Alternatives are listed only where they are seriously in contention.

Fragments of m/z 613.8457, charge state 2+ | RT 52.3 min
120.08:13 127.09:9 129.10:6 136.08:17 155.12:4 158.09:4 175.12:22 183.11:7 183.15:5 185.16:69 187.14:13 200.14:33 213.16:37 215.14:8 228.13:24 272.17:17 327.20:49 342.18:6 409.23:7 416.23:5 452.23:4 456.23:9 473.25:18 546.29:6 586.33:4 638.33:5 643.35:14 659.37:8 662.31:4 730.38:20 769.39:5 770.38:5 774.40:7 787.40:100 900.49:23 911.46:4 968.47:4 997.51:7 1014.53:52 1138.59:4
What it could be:
1. VINIGSGLGGPSR (confidence 99%)
Molecular formula: C52H91N17O17; Monoisotopic mass: 1225.6779 Da; Intensity explained: 75%; Bond coverage: 9 of 12; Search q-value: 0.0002; Measured neutral mass: 1225.677 Da; Residues whose order the peaks leave open: V1-I2, G10-S12
Annotated peaks:
120.08 13 unassigned
127.09 9 unassigned
129.10 6 unassigned
136.08 17 unassigned
155.12 4 unassigned
158.09 4 y1-NH3
175.12 22 y1
183.11 7 unassigned
183.15 5 unassigned
185.16 69 a2
187.14 13 unassigned
200.14 33 internal IN-CO
213.16 37 b2
215.14 8 unassigned
228.13 24 internal IN
272.17 17 unassigned
327.20 49 b3
342.18 6 y3-NH3
409.23 7 unassigned
416.23 5 y4
452.23 4 unassigned
456.23 9 unassigned
473.25 18 y5
546.29 6 unassigned
586.33 4 y6
638.33 5 unassigned
643.35 14 y7
659.37 8 unassigned
662.31 4 unassigned
730.38 20 y8
769.39 5 y9-H2O
770.38 5 y9-NH3
774.40 7 unassigned
787.40 100 y9
900.49 23 y10
911.46 4 unassigned
968.47 4 unassigned
997.51 7 y11-NH3
1014.53 52 y11
1138.59 4 unassigned

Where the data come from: Proteolytic enzyme: trypsin.